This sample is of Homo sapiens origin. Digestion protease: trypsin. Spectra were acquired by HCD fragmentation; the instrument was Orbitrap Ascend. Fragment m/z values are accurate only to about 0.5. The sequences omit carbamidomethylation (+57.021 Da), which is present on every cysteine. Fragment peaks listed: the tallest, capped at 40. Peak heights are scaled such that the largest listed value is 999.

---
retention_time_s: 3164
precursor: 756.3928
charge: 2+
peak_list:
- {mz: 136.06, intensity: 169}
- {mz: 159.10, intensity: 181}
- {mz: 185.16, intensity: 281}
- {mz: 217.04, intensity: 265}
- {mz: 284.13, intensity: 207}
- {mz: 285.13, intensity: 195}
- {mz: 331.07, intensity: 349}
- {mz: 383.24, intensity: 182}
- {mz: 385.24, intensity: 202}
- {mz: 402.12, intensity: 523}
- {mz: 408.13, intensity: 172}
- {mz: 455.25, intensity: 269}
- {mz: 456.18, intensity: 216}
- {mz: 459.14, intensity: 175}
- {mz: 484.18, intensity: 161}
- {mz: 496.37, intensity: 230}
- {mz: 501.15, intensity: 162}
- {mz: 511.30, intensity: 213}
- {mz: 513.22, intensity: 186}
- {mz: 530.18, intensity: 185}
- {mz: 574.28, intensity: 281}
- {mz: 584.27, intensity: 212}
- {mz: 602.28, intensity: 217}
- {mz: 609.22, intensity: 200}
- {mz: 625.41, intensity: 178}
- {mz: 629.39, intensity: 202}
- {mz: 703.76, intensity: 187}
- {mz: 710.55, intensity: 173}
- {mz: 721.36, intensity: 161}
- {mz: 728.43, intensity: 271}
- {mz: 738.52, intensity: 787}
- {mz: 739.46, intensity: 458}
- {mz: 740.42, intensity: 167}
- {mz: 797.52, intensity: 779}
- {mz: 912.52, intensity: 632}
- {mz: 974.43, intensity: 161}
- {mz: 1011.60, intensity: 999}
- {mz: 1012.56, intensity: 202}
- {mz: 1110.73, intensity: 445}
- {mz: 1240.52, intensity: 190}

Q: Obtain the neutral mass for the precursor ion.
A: M = (m/z − 1.00728) × 2 = 1510.771 Da.

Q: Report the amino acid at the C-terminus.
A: K, that is, lysine.

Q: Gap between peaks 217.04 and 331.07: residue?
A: The separation is 114.03, consistent with asparagine (N) at residue mass 114.04.

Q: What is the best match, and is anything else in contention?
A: SENAVVDGPFLVEK[Label:13C(6)15N(2)] (confident)

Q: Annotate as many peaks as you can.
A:
284.13  y2+
383.24  y3+
496.37  y4+
797.52  y7+
912.52  y8+
1011.60  y9+
1110.73  y10+
217.04  b2+
331.07  b3+
402.12  b4+
501.15  b5+
625.41  y5-H2O+
385.24  b4-NH3+
484.18  b5-NH3+
1012.56  y9+ M+1

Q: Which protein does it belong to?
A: NHL repeat-containing protein 2 (NHLRC2, Q8NBF2), residues 574 to 587.

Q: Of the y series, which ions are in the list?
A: y2, y3, y4, y7, y8, y9 and y10.

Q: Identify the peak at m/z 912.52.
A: m/z 912.52: y8+, the last 8 residues (DGPFLVEK), charge 1+.

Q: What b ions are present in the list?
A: b2, b3, b4 and b5.